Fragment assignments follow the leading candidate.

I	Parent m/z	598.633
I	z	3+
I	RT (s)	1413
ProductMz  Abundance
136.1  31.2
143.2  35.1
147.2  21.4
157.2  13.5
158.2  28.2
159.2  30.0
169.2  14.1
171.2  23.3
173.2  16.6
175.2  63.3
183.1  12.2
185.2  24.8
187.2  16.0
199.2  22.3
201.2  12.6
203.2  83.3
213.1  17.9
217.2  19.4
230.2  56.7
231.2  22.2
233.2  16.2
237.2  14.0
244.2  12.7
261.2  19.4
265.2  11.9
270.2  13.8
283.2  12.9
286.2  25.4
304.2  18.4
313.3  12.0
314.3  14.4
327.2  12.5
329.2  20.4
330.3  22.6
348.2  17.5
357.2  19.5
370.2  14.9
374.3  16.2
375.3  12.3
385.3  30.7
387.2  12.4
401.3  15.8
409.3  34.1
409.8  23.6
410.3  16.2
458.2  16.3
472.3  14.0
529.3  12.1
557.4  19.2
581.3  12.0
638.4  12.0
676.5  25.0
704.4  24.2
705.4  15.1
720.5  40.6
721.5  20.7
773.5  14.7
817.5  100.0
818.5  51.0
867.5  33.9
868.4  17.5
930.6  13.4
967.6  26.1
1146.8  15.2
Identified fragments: 175.2 -> y1 | 385.3 -> y3 | 720.5 -> y6 | 817.5 -> y7 | 409.3 -> y7++ | 930.6 -> y8 | 1146.8 -> y10 | 143.2 -> b2 | 230.2 -> b3 | 157.2 -> y1-H2O | 158.2 -> y1-NH3 | 327.2 -> b4-H2O | 721.5 -> y6 13C | 818.5 -> y7 13C
ID: AASDTAMTDLPPTHPIR
Confidence: 99%
Not ruled out: none
Mods: none | Theoretical neutral mass: 1792.8778 Da | Share of listed intensity explained: 35% | From protein: 14-3-3 protein epsilon (408951, A0A7M7GMY7) | Location: 154-170 | Protein's organism: Apis mellifera

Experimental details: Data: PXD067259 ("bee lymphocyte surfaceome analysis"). Biological source: Apis mellifera. Sample details: material: hemocytes; extract: cell-surface tryptic shaving peptides. The proteins were cleaved with trypsin. Setup: Orbitrap Exploris 240, HCD. MS2 resolution: low (0.5 m/z tolerance).